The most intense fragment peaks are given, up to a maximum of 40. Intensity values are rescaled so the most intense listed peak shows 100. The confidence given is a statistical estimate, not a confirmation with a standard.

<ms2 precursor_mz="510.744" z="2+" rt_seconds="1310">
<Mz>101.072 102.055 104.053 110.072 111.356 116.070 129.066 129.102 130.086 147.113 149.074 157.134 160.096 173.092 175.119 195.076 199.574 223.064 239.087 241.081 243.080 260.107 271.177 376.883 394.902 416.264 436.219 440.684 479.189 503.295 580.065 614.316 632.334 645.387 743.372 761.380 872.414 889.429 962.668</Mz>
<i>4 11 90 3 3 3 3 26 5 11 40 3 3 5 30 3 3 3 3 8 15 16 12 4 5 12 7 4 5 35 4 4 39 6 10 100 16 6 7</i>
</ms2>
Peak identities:
y(1)	175.119
y(4)	416.264
y(5)	503.295
y(6)	632.334
y(7)	761.380
y(8)	889.429
b(2)	260.107
y(2)-NH3	271.177
y(6)-H2O	614.316
y(7)-H2O	743.372
y(8)-NH3	872.414
y(8)-H2O++	436.219
b(2)-NH3	243.080
internal GA	129.066
immonium Q	101.072
immonium E	102.055
immonium M	104.053
Call: MQEESGAIR (99%)
Modified residues: none; Chemical formula: C40H69N13O16S; Intensity explained: 72%; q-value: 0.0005; Neutral mass: 1019.473 Da

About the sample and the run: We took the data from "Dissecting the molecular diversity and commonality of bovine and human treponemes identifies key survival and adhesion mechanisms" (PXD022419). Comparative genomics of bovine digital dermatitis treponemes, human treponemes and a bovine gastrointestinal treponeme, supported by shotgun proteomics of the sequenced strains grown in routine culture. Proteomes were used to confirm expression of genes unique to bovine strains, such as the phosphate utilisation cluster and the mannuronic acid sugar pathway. Protein digestion was performed with trypsin. MS used: Q Exactive.